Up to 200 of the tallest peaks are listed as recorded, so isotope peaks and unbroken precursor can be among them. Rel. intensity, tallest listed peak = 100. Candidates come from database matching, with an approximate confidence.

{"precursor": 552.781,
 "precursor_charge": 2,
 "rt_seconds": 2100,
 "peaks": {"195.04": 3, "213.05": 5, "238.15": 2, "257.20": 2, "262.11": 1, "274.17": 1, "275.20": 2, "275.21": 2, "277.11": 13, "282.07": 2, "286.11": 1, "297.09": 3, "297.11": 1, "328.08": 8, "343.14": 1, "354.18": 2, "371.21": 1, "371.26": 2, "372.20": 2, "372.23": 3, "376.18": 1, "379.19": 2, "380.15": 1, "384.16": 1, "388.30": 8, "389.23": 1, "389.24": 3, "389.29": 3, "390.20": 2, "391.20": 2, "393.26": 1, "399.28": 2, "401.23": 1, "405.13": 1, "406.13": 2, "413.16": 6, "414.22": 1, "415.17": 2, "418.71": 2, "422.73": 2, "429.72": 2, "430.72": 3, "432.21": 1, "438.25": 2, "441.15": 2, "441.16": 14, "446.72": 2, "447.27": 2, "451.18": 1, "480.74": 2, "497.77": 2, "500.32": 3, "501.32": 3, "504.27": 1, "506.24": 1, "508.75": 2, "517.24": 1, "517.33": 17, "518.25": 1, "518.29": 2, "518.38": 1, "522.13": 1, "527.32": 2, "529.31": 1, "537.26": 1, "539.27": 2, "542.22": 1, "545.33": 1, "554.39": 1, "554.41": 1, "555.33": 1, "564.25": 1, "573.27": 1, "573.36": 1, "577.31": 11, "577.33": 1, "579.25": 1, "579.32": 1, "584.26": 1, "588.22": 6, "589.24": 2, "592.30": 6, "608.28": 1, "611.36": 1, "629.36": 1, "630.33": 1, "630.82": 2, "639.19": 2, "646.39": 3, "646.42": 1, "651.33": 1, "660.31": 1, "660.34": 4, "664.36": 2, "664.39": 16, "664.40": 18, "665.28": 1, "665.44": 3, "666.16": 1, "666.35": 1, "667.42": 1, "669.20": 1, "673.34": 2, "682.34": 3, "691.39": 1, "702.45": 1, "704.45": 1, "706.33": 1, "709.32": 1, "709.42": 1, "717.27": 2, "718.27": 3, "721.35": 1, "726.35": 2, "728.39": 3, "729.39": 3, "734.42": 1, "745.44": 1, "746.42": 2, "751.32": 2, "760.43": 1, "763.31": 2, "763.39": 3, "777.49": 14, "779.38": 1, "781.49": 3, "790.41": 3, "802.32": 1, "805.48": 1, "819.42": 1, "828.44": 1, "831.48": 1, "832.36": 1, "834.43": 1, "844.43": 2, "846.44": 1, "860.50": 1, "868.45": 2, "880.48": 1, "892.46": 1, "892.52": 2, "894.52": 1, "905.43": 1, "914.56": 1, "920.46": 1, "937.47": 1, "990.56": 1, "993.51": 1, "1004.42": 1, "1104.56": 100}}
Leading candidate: DN(-17.03)DLFELKK (confidence 0.75)
Precursor neutral mass: 1103.547 Da
Ion assignments:
  213.05 b2
  275.21 y2
  328.08 b3
  371.26 y3-NH3
  376.18 int DLF
  388.30 y3
  389.24 y6++
  413.16 a4
  438.25 y7-NH3++
  441.16 b4
  517.33 y4
  646.39 y5-H2O
  664.40 y5
  717.27 b6
  777.49 y6
  892.52 y7
  1104.56 p

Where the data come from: Species sampled: Caulobacter vibrioides NA1000. Experimental condition: strain: NA1000; medium: PYE. The peptides result from digestion with trypsin. MS used: timsTOF Pro.